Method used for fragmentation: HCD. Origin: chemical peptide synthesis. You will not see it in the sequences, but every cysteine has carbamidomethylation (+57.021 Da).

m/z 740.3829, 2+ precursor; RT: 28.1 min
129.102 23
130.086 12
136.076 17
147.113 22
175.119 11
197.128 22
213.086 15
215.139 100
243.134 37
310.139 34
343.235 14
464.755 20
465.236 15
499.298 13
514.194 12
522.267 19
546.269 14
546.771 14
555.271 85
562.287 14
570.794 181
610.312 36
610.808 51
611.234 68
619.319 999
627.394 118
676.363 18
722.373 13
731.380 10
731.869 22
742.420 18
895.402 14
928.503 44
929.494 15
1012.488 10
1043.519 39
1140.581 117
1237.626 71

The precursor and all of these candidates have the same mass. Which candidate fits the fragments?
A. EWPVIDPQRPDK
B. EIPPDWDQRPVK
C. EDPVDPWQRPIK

Option: B; peptide: EIPPDWDQRPVK. The number of matched b and y ions is 1 for A, 13 for B and 1 for C.

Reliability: 0.99
Fragment annotation:
mz,ion
129.102,y1-H2O
130.086,y1-NH3
147.113,y1
197.128,int(PV)
213.086,int(PD)
215.139,a2
243.134,b2
310.139,int(PPD)
343.235,y3
464.755,y7(2+)
514.194,int(PDWD)
522.267,y8(2+)
570.794,y9(2+)
610.312,y10-H2O(2+)
610.808,y10-NH3(2+)
619.319,y10(2+)
627.394,y5
731.380,prec-H2O(2+)
731.869,prec-NH3(2+)
742.420,y6
928.503,y7
1043.519,y8
1140.581,y9
1237.626,y10